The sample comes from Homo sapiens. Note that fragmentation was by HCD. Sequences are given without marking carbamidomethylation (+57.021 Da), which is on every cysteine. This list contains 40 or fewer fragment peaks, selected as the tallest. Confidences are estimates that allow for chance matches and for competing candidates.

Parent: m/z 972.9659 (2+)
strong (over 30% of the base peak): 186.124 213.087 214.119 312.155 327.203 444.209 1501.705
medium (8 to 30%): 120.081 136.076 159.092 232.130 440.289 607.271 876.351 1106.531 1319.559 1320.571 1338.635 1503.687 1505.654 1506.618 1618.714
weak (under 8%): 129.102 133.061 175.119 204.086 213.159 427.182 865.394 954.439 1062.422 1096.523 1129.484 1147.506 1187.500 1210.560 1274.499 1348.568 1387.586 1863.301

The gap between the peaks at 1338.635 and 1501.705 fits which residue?
Gap of 163.070 observed, consistent with residue mass 163.063 for tyrosine (Y).

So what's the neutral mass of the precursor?
Neutral mass = 2 × (m/z − 1.00728) = 1943.917 Da.

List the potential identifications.
NVIIWGN[Deamidated]HSSTQYPDVN (0.95)

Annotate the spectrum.
327.203 (b3) | 444.209 (y4) | 214.119 (b2) | 186.124 (a2) | 1501.705 (b13) | 312.155 (int PDV) | 213.087 (int PD) | 136.076 (imm(Y)) | 607.271 (y5) | 440.289 (b4) | 1320.571 (y12 13C) | 1319.559 (y12) | 1338.635 (b12) | 232.130 (y2) | 159.092 (imm(W)) | 1618.714 (y14) | 1129.484 (y10-H2O) | 1147.506 (y10) | 133.061 (y1) | 213.159 (int VI) | 427.182 (y4-NH3)

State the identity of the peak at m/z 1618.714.
m/z 1618.714 is y14: the last 14 residues (IWGNHSSTQYPDVN), charge 1+.

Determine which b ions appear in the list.
b2, b3, b4, b12 and b13.

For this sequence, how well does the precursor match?
The error is +8.2 ppm relative to the theoretical m/z of 972.9580.